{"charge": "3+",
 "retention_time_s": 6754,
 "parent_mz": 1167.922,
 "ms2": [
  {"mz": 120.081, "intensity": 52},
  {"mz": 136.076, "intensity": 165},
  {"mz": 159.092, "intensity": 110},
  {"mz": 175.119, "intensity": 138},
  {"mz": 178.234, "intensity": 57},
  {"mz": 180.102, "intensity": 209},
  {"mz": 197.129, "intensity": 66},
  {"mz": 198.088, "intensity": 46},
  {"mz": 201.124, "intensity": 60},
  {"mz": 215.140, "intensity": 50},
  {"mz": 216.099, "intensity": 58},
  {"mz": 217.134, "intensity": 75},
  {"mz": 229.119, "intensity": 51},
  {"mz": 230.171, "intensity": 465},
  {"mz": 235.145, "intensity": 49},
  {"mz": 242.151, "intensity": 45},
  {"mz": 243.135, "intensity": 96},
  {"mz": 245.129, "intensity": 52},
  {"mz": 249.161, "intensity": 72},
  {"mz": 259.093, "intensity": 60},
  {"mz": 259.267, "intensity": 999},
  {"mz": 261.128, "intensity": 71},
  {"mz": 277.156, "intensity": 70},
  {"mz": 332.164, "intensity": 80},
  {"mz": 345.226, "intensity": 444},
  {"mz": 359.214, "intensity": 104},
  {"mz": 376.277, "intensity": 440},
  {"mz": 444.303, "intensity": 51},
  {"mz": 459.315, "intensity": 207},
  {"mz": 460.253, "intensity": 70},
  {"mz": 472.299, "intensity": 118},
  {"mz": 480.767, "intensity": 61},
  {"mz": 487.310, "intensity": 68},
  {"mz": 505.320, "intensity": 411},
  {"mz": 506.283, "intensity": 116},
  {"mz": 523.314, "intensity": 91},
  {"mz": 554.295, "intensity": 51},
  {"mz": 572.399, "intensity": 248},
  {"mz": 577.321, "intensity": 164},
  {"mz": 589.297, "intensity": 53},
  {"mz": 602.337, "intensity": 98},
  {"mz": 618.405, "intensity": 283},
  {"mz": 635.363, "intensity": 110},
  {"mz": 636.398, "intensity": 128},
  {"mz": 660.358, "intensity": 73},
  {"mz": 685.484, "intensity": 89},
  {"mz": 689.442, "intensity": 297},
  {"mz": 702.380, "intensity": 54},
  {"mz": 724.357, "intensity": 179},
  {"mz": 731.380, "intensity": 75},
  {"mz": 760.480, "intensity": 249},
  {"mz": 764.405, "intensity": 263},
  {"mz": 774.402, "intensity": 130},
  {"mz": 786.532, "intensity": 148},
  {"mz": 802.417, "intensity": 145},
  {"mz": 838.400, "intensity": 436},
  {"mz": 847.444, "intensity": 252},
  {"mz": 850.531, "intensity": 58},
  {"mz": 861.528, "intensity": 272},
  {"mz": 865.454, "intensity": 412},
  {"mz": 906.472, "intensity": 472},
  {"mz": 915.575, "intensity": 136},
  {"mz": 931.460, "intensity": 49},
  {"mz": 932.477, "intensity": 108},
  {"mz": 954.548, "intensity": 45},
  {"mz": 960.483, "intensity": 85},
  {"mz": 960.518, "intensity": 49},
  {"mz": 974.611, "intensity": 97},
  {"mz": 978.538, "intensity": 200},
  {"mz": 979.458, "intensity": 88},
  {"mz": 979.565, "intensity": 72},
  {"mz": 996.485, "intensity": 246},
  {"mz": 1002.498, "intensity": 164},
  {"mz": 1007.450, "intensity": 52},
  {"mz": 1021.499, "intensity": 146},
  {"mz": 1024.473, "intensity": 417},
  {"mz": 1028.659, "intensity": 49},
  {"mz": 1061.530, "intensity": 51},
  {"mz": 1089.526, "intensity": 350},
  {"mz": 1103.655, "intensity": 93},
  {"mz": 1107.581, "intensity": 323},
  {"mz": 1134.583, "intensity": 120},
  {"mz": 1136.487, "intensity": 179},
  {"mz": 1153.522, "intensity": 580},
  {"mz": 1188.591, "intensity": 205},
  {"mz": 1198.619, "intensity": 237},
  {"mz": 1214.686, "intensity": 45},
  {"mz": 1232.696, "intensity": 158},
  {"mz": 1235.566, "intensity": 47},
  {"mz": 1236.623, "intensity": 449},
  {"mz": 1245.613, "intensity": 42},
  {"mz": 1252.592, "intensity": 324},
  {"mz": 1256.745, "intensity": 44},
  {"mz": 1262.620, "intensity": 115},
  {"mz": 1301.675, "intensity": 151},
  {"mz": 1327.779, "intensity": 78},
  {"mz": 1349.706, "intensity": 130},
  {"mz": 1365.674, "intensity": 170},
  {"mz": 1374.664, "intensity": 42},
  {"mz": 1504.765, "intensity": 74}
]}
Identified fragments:
120.081: F immonium
136.076: Y immonium
159.092: W immonium
230.171: intact tag
345.226: y4^2+
376.277: y1
487.310: y2-H2O
505.320: y2
506.283: b2
577.321: b3
618.405: y3
660.358: b4-CH4SO
689.442: y4
724.357: b4
760.480: y5
774.402: b5-CH4SO
838.400: b5
861.528: y6
960.483: b6-CH4SO
974.611: y7
996.485: a6
1007.450: b6-NH3
1024.473: b6
1089.526: b7-CH4SO
1103.655: y8
1136.487: b7-NH3
1153.522: b7
1188.591: b8-CH4SO
1214.686: y9-H2O
1232.696: y9
1235.566: b8-NH3
1252.592: b8
1301.675: b9-CH4SO
1327.779: y10-H2O
1365.674: b9
Peptide matches:
* (tmt)-FEAM(ox)NWEVLYVEDGNNIEELTAAIEK(tmt) (confidence 99%)
PTMs: a TMT 6/10/11-plex tag on the N-terminus, oxidation on M4 and a TMT 6/10/11-plex tag on K26; Molecular formula: C151[13C]8H243N33[15N]2O51S; Calculated monoisotopic mass: 3500.7427 Da; Cleavages seen: 17 of 25; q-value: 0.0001; From protein: Transketolase (tkt, P45694); Location: 206-231; Taxon: Bacillus subtilis; Order taken from the database: F1-E2, Y10-I17

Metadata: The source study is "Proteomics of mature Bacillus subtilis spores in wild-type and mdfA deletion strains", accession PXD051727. The sample was obtained from Bacillus subtilis PY79. Recorded for this sample: strain: PY79; material: mature spores; extract: high pH reversed-phase peptide fraction; fraction: 3. Digestion was done with trypsin. The experiment used Orbitrap Fusion as its mass spectrometer.